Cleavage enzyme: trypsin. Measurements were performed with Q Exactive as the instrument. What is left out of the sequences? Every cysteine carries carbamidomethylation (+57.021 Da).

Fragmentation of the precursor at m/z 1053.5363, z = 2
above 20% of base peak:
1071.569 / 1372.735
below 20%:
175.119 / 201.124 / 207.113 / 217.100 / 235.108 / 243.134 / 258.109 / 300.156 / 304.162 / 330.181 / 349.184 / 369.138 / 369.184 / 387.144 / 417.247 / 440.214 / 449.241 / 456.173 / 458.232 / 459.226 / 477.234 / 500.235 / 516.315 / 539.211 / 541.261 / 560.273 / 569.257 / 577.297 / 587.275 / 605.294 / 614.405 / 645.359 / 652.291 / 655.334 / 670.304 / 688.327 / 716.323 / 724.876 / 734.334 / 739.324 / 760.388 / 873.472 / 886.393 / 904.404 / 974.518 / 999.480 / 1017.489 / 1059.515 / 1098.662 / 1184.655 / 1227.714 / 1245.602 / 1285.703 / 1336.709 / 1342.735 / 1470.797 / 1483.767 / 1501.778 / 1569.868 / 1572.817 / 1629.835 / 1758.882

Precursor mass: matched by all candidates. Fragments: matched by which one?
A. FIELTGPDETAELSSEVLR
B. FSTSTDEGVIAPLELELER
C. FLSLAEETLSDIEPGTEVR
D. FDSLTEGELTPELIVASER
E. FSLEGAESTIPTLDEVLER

Option E. Ion types: b and y; matched: 2 for A, 4 for B, 2 for C, 3 for D and 20 for E.

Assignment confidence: confident
Labelled peaks:
* 175.12 = y1
* 201.12 = SL internal
* 207.11 = a2
* 217.10 = b2-H2O
* 235.11 = b2
* 243.13 = LE internal
* 258.11 = EGA internal
* 300.16 = LEG internal
* 304.16 = y2
* 330.18 = b3-H2O
* 417.25 = y3
* 449.24 = a4
* 459.23 = b4-H2O
* 477.23 = b4
* 516.32 = y4
* 577.30 = a6
* 605.29 = b6
* 645.36 = y5
* 655.33 = PTLDEV internal
* 716.32 = b7-H2O
* 734.33 = b7
* 760.39 = y6
* 873.47 = y7
* 904.40 = b9-H2O
* 974.52 = y8
* 1017.49 = b10-H2O
* 1071.57 = y9
* 1184.66 = y10
* 1285.70 = y11
* 1372.74 = y12
* 1483.77 = y13-H2O
* 1501.78 = y13
* 1572.82 = y14
* 1629.84 = y15
* 1758.88 = y16